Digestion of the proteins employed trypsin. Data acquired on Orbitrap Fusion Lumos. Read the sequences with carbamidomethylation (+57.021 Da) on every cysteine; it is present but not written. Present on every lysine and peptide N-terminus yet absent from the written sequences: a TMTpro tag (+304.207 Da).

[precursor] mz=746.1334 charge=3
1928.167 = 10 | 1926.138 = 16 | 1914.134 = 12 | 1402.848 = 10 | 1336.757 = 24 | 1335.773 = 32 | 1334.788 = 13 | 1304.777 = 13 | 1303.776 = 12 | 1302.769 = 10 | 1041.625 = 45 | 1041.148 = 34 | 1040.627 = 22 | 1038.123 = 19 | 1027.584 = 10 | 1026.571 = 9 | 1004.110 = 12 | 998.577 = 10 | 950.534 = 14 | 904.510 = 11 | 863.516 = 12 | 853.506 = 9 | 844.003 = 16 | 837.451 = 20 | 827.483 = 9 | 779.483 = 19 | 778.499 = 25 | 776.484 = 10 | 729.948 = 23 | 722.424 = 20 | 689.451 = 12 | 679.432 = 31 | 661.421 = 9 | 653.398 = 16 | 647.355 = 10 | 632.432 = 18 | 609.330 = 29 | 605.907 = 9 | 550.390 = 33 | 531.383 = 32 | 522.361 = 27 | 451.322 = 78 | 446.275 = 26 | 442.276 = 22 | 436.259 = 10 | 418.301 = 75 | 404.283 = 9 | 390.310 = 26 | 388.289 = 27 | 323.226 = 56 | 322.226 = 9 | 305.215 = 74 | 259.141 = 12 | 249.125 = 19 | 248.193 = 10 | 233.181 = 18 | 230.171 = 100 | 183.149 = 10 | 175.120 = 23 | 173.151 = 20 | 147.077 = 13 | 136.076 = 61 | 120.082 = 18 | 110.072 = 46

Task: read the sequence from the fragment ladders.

From precursor m/z 746.1334 and charge 3+, the neutral mass comes to 2235.378 Da.

Stepping through the y ions from the C-terminus, beginning from water plus a proton (19.018):
y1 451.322: +432.304 = K(+304.21)
y2 550.390: +99.068 = V
y3 679.432: +129.042 = E
y4 778.499: +99.067 = V
Final y -> MH+: 1457.89 = a gap, left open

b ladder from the N-terminus, baseline proton = 1.007:
b1 418.301: +417.294 = L/I with the terminal +304.21
b2 531.383: +113.082 = L/I
b3 632.432: +101.049 = T
b4 689.451: +57.019 = G
b5 776.484: +87.033 = S
b6 863.516: +87.032 = S
b7 1026.571: +163.055 = Y

Joining the ladders at b 1026.571 and y 778.499: 432.32 = K(+304.21)

The peptide matched here is LLTGSSYKVEVK; its mass is calculated as 2235.366 Da. The masses do not tell L from I, so that choice is not read from the ladders.

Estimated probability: 0.99
Fragment ions:
y1: 451.322
y2: 550.390
y3: 679.432
y4: 778.499
y5++: 605.907
y10++: 853.506
b1: 418.301
b2: 531.383
b3: 632.432
b4: 689.451
b5: 776.484
b6: 863.516
b7: 1026.571
b8++: 729.948
b9++: 779.483
b10++: 844.003
y3-H2O: 661.421
a1: 390.310
imm Y: 136.076
whole tag: 305.215